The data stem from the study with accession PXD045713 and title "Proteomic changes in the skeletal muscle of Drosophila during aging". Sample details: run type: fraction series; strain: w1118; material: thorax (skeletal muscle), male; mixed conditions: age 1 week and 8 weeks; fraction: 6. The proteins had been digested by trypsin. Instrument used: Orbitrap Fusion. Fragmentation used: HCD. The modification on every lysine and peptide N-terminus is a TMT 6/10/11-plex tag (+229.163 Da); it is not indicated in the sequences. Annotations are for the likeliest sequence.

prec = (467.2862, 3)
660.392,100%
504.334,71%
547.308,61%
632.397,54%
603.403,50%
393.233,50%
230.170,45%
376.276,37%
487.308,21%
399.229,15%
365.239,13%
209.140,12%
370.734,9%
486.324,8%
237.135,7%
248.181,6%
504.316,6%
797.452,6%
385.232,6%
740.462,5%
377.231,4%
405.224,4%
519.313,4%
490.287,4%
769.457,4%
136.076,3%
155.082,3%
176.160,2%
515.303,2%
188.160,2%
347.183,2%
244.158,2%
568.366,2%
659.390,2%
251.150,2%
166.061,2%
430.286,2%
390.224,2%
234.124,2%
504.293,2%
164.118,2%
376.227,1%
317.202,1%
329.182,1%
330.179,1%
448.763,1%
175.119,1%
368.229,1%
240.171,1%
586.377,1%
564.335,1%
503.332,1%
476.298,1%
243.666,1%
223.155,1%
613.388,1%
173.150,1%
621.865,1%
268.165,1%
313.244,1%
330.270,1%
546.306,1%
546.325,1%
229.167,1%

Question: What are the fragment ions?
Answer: 376.276 is y1 +K, 504.334 is y2 +Q, 603.403 is y3 +V, 740.462 is y4 +H, 370.734 is y4++, 504.316 is y7++ +PGL, 393.233 is b1 +Y, 490.287 is b2 +P, 547.308 is b3 +G, 660.392 is b4 +L, 797.452 is b5 +H, 399.229 is b5++, 448.763 is b6++ +V, 486.324 is y2-H2O, 487.308 is y2-NH3, 244.158 is y2-NH3++, 586.377 is y3-NH3, 390.224 is b5-H2O++, 365.239 is a1, 519.313 is a3, 632.397 is a4, 769.457 is a5, 155.082 is int(PG), 209.140 is int(HV-CO), 223.155 is int(LH-CO), 237.135 is int(HV), 251.150 is int(LH), 268.165 is int(PGL), 405.224 is int(PGLH), 504.293 is int(PGLHV), 136.076 is immonium Y, 230.170 is cleaved tag

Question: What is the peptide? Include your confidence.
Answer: YPGLHVQK (99%)

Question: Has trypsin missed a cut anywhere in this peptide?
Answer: No.

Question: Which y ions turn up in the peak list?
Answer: y1, y2, y3, y4 and y7.

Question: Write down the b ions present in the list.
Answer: b1, b2, b3, b4, b5 and b6.